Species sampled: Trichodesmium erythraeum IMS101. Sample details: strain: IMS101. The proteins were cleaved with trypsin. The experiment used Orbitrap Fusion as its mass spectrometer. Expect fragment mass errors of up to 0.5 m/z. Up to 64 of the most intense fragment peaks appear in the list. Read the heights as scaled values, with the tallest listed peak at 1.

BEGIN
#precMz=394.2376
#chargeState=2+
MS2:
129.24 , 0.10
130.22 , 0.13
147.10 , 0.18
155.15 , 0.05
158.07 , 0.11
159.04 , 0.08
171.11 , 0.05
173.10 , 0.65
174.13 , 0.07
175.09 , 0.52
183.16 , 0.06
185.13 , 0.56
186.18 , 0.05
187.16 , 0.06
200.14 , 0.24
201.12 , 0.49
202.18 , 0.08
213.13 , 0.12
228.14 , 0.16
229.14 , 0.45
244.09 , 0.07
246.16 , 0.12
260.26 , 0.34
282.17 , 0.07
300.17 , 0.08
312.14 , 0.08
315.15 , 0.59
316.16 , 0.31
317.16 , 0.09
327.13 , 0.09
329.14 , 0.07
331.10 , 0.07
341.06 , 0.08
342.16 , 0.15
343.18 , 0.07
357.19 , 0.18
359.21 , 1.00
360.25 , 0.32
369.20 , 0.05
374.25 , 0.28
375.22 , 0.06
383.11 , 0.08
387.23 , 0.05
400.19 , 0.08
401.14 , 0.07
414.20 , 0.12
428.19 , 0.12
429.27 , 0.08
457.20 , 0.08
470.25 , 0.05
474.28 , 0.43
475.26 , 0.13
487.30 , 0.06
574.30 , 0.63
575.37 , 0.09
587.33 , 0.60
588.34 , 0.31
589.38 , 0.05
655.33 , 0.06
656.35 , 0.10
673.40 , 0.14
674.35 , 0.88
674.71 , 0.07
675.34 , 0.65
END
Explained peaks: 158.07: y1-NH3 | 173.10: a2 | 175.09: y1 | 183.16: b2-H2O | 201.12: b2 | 228.14: y2-H2O | 246.16: y2 | 342.16: y3-NH3 | 359.21: y3 | 360.25: y3 13C | 457.20: y4-NH3 | 474.28: y4 | 475.26: y4 13C | 587.33: y5 | 656.35: y6-H2O | 674.35: y6
Candidate: ISIDIAR, very high
PTMs: none
Molecular formula: C34H62N10O11
Calculated monoisotopic mass: 786.4600 Da
Precursor error: +0.9 ppm
Cleavages seen: 6 of 6
Protein match: Carboxyl-terminal-processing protease (Tery_2406, Q112F0)
Location: 271-277
Measured neutral mass: 786.461 Da
Order not shown by the fragments: none